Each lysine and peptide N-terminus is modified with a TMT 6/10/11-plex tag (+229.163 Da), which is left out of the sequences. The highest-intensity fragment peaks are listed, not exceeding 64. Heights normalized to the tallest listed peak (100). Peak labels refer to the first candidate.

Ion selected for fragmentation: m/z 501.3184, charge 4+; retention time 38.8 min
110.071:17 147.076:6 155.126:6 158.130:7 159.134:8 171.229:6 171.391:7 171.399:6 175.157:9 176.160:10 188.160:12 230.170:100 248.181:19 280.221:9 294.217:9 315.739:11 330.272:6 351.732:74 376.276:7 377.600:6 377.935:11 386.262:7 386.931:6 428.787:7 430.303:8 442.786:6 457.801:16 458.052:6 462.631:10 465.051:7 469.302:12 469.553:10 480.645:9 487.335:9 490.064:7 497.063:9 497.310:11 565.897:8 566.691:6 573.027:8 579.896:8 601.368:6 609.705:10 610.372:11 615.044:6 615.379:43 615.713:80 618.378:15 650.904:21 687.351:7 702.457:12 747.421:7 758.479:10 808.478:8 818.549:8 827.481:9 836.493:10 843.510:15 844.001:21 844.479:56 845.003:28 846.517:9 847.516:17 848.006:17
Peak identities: {"147.076": "y_1+ +Q", "618.378": "y_3+ +NK", "747.421": "y_4+ +E", "844.479": "y_5+ +P", "601.368": "y_6++ +K", "650.904": "y_7++ +V", "294.217": "b_1++ +K", "702.457": "b_2+ +D", "351.732": "b_2++", "579.896": "b_4++ +VK", "386.931": "b_4+++", "497.063": "parent-NH3++++", "230.170": "tag ion", "497.310": "parent-NH3++++ iso1"}
Suggested sequence: KDVKPENKQ [99%]
Modifications: only the fixed ones
Chemical formula: C78[13C]16H160N18[15N]4O24
Theoretical neutral mass: 2001.2394 Da
Error: +2.5 ppm
Share of listed intensity explained: 36%
Backbone bonds with an ion: 7 of 8
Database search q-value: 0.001
Neutral mass: 2001.244 Da

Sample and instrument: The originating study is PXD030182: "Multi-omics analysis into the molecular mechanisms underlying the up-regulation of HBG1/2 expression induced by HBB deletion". In terms of species, the sample is from Homo sapiens. The study asks how homozygous knockout of HBB in the human erythroid progenitor cell line HUDEP2 leads to up-regulation of HBG1/2 (fetal globin). Wild-type and HBB-knockout cells (three biological replicates each) were compared by ATAC-seq, RNA-seq, TMT-labelled proteomics and TiO2-enriched phosphoproteomics. FASP trypsin digestion, 6-plex TMT labelling, HPLC peptide fractionation, TiO2 phosphopeptide enrichment; nano-LC (EASY-nLC 1000) C18 gradient with formic acid/acetonitrile, Orbitrap Exploris 480, DDA top-15 HCD. Conditions of this sample: strain: HUDEP2; material: cells; mixed conditions: wild type and HBB knockout. Proteins were proteolysed with trypsin. Tandem mass spectra were obtained by HCD.